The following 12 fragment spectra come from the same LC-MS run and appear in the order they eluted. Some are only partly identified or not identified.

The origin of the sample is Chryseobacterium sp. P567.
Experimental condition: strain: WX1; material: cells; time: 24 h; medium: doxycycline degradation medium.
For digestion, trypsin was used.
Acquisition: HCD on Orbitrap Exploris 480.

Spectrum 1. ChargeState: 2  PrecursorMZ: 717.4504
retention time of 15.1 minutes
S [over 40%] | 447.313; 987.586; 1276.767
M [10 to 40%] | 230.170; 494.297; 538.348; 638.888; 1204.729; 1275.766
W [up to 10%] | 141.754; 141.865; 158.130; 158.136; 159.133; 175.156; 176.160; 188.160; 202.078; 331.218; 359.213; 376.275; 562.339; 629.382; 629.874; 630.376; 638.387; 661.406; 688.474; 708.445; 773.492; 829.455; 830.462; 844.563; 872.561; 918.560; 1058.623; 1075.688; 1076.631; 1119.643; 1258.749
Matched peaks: y1 +K(+229.16) 376.28; y2 +A 447.31; y3 +D 562.34; y4 +V 661.41; y6 +K(+229.16)G 1075.69; y6^2 538.35; b1 +(+229.16)-E 359.21; b3 +K(+229.16)G 773.49; b4 +V 872.56; b5 +D 987.59; b5^2 494.30; b6 +A 1058.62; a1 331.22; a2 688.47; a4 844.56; parent-H2O^2 708.45; K(+229.16)GVD internal 629.38; cleaved tag 230.17
Candidate: (+229.16)-EK(+229.16)GVDAK(+229.16) - probable
Theoretical neutral mass: 1432.8858 Da; Mass error: +0.3 ppm; Protein: Large ribosomal subunit protein uL18 (rplR, A0AAD1DW15); Position in protein: 58-64

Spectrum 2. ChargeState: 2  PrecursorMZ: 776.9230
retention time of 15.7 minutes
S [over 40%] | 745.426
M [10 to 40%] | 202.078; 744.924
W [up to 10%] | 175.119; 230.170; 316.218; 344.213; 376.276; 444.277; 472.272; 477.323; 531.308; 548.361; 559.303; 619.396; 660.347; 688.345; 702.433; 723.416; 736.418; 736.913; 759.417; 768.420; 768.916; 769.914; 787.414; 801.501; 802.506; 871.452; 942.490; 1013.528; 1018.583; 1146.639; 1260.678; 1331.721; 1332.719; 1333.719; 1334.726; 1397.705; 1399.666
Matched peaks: y1 +K(+229.16) 376.28; y2 +T 477.32; y3 +A 548.36; y4 +A 619.40; b1 +(+229.16)-N 344.21; b2 +Q 472.27; b3 +S 559.30; b4 +E 688.35; b5 +V 787.41; y5-CH4SO 702.43; y6-CH4SO 801.50; a1 316.22; a2 444.28; a3 531.31; a4 660.35; a5 759.42; parent-CH4SO^2 744.92; cleaved tag 230.17
Candidate: (+229.16)-NQSEVM(+15.99)AATK(+229.16) - probable
Theoretical neutral mass: 1551.8332 Da; Mass error: -1.2 ppm

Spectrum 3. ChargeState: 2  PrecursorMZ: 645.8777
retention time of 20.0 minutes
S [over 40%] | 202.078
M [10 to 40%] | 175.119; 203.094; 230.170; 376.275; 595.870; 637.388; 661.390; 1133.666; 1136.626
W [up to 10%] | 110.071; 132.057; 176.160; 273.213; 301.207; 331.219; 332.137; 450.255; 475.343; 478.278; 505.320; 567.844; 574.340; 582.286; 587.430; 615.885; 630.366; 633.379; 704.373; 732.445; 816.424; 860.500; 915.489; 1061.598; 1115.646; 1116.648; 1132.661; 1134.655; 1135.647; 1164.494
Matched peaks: none
Candidate: unknown

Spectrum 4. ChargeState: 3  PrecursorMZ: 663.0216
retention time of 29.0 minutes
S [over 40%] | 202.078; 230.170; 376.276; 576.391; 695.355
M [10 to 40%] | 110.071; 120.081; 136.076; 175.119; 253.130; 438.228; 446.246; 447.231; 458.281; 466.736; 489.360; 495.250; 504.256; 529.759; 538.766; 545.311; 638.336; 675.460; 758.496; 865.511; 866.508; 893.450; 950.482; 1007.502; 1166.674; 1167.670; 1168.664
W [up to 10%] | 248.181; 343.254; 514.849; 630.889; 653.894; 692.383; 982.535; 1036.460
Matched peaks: none
Candidate: no reliable match

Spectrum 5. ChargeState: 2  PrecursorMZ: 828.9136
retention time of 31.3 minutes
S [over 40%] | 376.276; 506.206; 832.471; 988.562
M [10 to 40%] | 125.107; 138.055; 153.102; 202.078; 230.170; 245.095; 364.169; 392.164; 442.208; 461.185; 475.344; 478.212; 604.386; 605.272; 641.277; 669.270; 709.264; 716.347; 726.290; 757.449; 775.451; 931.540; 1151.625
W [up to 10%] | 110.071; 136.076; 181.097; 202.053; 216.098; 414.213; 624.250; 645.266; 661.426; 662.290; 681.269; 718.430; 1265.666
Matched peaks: y1 +K(+229.16) 376.28; y2 +V 475.34; y3 +E 604.39; y4 +N 718.43; y5 +G 775.45; y6 +G 832.47; y7 +V 931.54; y8 +G 988.56; y9 +Y 1151.63; y10 +N 1265.67; b2 +(+42.01)-AM 245.10; b3 +F 392.16; b4 +N 506.21; b5 +Y 669.27; b6 +G 726.29; b6-NH3 709.26; a3 364.17; a4 478.21; a5 641.28; Imm-Y 136.08; cleaved tag 230.17
Candidate: (+42.01)-AMFNYGVGGNEVK(+229.16) - secure
Theoretical neutral mass: 1655.8180 Da; Mass error: -3.2 ppm

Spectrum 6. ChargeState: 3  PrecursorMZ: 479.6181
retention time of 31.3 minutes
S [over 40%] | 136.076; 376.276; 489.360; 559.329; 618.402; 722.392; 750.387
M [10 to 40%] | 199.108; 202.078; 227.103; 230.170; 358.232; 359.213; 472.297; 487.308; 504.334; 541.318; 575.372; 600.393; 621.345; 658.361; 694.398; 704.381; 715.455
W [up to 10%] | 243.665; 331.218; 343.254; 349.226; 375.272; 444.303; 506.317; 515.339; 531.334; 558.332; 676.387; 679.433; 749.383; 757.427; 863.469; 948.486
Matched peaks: y1 +K(+229.16) 376.28; y2 +I 489.36; y3 +E 618.40; y4 +P 715.46; y4^2 358.23; b1 +(+229.16)-E 359.21; b2 +I 472.30; b3 +S 559.33; b4 +Y 722.39; b6 +PE 948.49; y3-H2O 600.39; y4-H2O^2 349.23; b3-H2O 541.32; b4-H2O 704.38; a1 331.22; a2 444.30; a3 531.33; a4 694.40; PE-CO internal 199.11; PE internal 227.10; Imm-Y 136.08; cleaved tag 230.17
Candidate: (+229.16)-EISYPEIK(+229.16) - secure
Theoretical neutral mass: 1435.8328 Da; Mass error: -0.2 ppm; Protein: Ribosome maturation factor RimP (rimP, A0A411DR22); Position in protein: 140-147

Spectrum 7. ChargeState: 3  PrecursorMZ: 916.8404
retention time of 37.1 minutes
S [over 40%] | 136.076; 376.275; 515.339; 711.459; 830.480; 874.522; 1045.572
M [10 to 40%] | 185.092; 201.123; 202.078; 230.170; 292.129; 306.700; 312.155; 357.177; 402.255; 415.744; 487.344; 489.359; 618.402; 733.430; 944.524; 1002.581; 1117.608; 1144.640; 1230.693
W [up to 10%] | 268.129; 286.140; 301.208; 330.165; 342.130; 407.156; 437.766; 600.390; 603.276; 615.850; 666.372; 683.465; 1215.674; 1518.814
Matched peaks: y1 +K(+229.16) 376.28; y2 +I 489.36; y3 +E 618.40; y4 +D 733.43; y5 +P 830.48; y5^2 415.74; y6 +N 944.52; y7 +T 1045.57; y8 +V 1144.64; y9 +A 1215.67; y12 +TTT 1518.81; b1 +(+229.16)-A 301.21; b2 +T 402.26; b3 +I 515.34; b5 +PV 711.46; b6 +Y 874.52; b7 +Q 1002.58; y3-H2O 600.39; a3 487.34; a5 683.47; VT internal 201.12; YQ internal 292.13; PDE internal 342.13; Imm-Y 136.08; cleaved tag 230.17
Candidate: (+229.16)-ATIPVYQNITTTAVTNPDEIK(+229.16) with an M+1 precursor - probable
Theoretical neutral mass: 2746.5159 Da

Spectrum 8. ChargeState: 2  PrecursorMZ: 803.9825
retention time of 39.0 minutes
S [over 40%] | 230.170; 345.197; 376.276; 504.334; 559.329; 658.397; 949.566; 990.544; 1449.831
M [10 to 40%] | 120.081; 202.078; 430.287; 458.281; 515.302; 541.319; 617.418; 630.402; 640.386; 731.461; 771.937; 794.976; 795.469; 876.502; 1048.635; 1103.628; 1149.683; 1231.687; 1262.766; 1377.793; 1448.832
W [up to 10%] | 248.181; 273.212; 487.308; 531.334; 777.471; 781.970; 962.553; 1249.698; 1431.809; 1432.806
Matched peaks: y1 +K(+229.16) 376.28; y2 +Q 504.33; y3 +L 617.42; y4 +N 731.46; y6 +FA 949.57; y7 +V 1048.64; y8 +T 1149.68; y9 +L 1262.77; b1 +(+229.16)-D 345.20; b2 +L 458.28; b3 +T 559.33; b4 +V 658.40; b6 +FA 876.50; b7 +N 990.54; b8 +L 1103.63; b9 +Q 1231.69; y2-NH3 487.31; b3-H2O 541.32; b4-H2O 640.39; a2 430.29; a3 531.33; a4 630.40; a7 962.55; parent-H2O^2 794.98; parent-NH3^2 795.47; Imm-F 120.08; cleaved tag 230.17
Candidate: (+229.16)-DLTVFANLQK(+229.16) - secure
Theoretical neutral mass: 1605.9496 Da; Mass error: +0.5 ppm

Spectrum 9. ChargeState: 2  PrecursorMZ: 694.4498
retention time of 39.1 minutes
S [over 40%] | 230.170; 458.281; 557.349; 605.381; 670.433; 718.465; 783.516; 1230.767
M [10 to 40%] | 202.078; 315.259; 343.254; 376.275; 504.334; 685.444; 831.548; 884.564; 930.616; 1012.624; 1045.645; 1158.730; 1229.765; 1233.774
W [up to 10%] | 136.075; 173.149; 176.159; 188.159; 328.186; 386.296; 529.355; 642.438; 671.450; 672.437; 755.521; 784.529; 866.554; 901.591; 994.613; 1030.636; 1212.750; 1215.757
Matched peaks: y1 +K(+229.16) 376.28; y2 +Q 504.33; y3 +T 605.38; y4 +L 718.47; y5 +L 831.55; y6 +V 930.62; y7 +D 1045.65; b1 +(+229.16)-L 343.25; b2 +D 458.28; b3 +V 557.35; b4 +L 670.43; b5 +L 783.52; b6 +T 884.56; b7 +Q 1012.62; b6-H2O 866.55; b7-H2O 994.61; a1 315.26; a3 529.36; a4 642.44; a5 755.52; parent-H2O^2 685.44; DVL internal 328.19; cleaved tag 230.17
Candidate: (+229.16)-LDVLLTQK(+229.16) - secure
Theoretical neutral mass: 1386.8852 Da; Mass error: -0.1 ppm

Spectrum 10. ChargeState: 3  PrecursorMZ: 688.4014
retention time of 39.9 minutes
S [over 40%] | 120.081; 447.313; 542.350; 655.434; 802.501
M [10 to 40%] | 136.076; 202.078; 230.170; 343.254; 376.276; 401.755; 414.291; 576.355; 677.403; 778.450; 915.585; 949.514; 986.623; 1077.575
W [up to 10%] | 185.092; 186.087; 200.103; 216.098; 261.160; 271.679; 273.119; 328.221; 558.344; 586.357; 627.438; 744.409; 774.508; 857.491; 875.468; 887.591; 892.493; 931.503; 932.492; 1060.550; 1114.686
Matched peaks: y1 +K(+229.16) 376.28; y2 +A 447.31; y3 +E 576.36; y4 +T 677.40; y5 +T 778.45; y6 +N 892.49; y7 +G 949.51; y8 +Q 1077.58; b1 +(+229.16)-L 343.25; b2 +A 414.29; b3 +Q 542.35; b4 +I 655.43; b5 +F 802.50; b6 +I 915.59; b7 +A 986.62; b8 +Q 1114.69; y3-H2O 558.34; y6-NH3 875.47; y7-H2O 931.50; y7-NH3 932.49; y8-NH3 1060.55; a4 627.44; a5 774.51; a6 887.59; QG internal 186.09; AQ internal 200.10; NT internal 216.10; IF internal 261.16; GNT internal 273.12; Imm-F 120.08; cleaved tag 230.17
Candidate: (+229.16)-LAQIFIAQGNTTEAK(+229.16) - secure
Theoretical neutral mass: 2062.1828 Da; Mass error: -0.2 ppm; Protein: Ancillary SecYEG translocon subunit/Cell division coordinator CpoB TPR domain-containing protein (EG352_05770, A0AAD0YVA3); Position in protein: 796-810

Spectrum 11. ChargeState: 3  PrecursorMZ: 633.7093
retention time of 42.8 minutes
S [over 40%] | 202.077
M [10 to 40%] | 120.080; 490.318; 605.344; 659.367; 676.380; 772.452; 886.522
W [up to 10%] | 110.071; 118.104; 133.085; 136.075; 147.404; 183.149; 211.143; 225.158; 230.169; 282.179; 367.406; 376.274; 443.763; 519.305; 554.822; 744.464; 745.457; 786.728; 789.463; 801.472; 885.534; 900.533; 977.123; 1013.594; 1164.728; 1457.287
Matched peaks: y1 +K(+229.16) 376.27; y3 +GG 490.32; y4 +D 605.34; y5 +A 676.38; y6 +L 789.46; y7 +P 886.52; y7^2 443.76; b5 659.37; b6 +L 772.45; b7 +L 885.53; b8 +Q 1013.59; PL-CO internal 183.15; PL internal 211.14; PLA internal 282.18; Imm-F 120.08; cleaved tag 230.17
Candidate: (+229.16)-AGPFGLLQPLADGGK(+229.16) - secure
Theoretical neutral mass: 1898.1031 Da; Mass error: +1.5 ppm; Protein: NADH-quinone oxidoreductase subunit H (nuoH, A0A411DPH0); Position in protein: 45-59

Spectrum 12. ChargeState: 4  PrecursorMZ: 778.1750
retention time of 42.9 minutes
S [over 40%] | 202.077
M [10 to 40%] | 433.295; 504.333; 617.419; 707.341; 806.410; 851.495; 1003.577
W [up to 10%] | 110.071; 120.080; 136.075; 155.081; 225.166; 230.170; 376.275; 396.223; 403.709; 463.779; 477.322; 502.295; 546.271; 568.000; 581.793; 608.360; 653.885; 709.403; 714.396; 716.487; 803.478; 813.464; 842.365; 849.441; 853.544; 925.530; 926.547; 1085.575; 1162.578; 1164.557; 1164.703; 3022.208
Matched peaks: y1 +K(+229.16) 376.28; y2 +G 433.30; y3 +A 504.33; y4 +I 617.42; y5 +V 716.49; y6 +H 853.54; y11^2 653.89; y15^2 851.50; y15^3 568.00; b4 707.34; b5 +V 806.41; b9 1162.58; y12-NH3^2 709.40; PGIQ internal 396.22; Imm-H 110.07; Imm-F 120.08; cleaved tag 230.17
Candidate: (+229.16)-MMSQVLDGAVFPGIQGGPLEHVIAGK(+229.16) - probable
Theoretical neutral mass: 3108.6870 Da; Mass error: -5.2 ppm